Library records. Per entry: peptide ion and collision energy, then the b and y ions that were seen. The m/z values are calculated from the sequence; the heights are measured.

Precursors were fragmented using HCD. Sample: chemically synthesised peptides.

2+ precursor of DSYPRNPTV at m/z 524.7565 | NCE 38
118.086(5) "y1"
203.066(11) "b2"
219.134(4) "y2"
316.187(6) "y3"
342.195(2) "y6++"
430.230(2) "y4"
586.331(6) "y5"
619.283(7) "b5"
683.383(100) "y6"
733.326(28) "b6"
846.447(9) "y7"
931.427(2) "b8"

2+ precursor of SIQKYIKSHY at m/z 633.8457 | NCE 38
182.081(22) "y1"
201.123(42) "b2"
319.140(100) "y2"
329.182(14) "b3"
406.172(66) "y3"
533.788(6) "y8++"
534.267(50) "y4"
543.309(7) "b9++"
620.340(27) "b5"
647.351(54) "y5"
733.424(6) "b6"
810.414(56) "y6"
938.509(31) "y7"
1066.568(6) "y8"

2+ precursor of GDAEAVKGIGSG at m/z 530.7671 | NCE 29
163.071(29) "y2"
173.056(25) "b2"
220.093(31) "y3"
244.093(55) "b3"
333.177(2) "y4"
373.135(23) "b4"
390.198(12) "y5"
409.224(2) "y9++"
444.173(21) "b5"
444.743(7) "y10++"
493.251(3) "b11++"
518.293(60) "y6"
543.241(15) "b6"
617.362(60) "y7"
688.399(100) "y8"
728.357(8) "b8"
817.441(29) "y9"
841.441(21) "b9"
888.479(9) "y10"
898.463(9) "b10"

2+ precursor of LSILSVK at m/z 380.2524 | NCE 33
147.113(39) "y1"
201.123(48) "b2"
246.181(24) "y2"
314.207(29) "b3"
333.213(64) "y3"
446.297(59) "y4"
559.381(42) "y5"
646.413(100) "y6"

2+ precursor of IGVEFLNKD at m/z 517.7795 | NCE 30
134.045(6) "y1"
171.113(46) "b2"
262.140(22) "y2"
270.181(21) "b3"
376.183(43) "y3"
399.224(13) "b4"
432.727(7) "y7++"
489.267(25) "y4"
546.292(15) "b5"
636.335(53) "y5"
659.376(3) "b6"
765.378(57) "y6"
773.419(2) "b7"
864.446(24) "y7"
921.468(100) "y8"

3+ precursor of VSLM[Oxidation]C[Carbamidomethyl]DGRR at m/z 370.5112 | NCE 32
175.119(100) "y1"
187.108(19) "b2"
194.624(74) "y3++"
252.138(7) "y4++"
332.153(30) "y5++"
388.242(30) "y3"
405.671(30) "y6++"
462.213(19) "y7++"
503.268(4) "y4"
505.729(48) "y8++"

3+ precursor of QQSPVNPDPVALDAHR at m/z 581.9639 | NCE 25
175.119(4) "y1"
192.111(1) "y3++"
257.124(13) "b2"
306.167(3) "y5++"
312.178(3) "y2"
341.685(6) "y6++"
344.156(7) "b3"
383.215(10) "y3"
439.746(100) "y8++"
441.209(2) "b4"
497.259(7) "y9++"
498.242(15) "y4"
540.278(9) "b5"
545.786(70) "y10++"
602.807(41) "y11++"
611.326(22) "y5"
652.341(5) "y12++"
654.321(35) "b6"
682.363(47) "y6"
700.868(48) "y13++"
744.384(45) "y14++"
781.432(10) "y7"
785.386(1) "b15++"
866.400(13) "b8"
878.484(91) "y8"
993.511(4) "y9"
1090.564(11) "y10"
1204.607(2) "y11"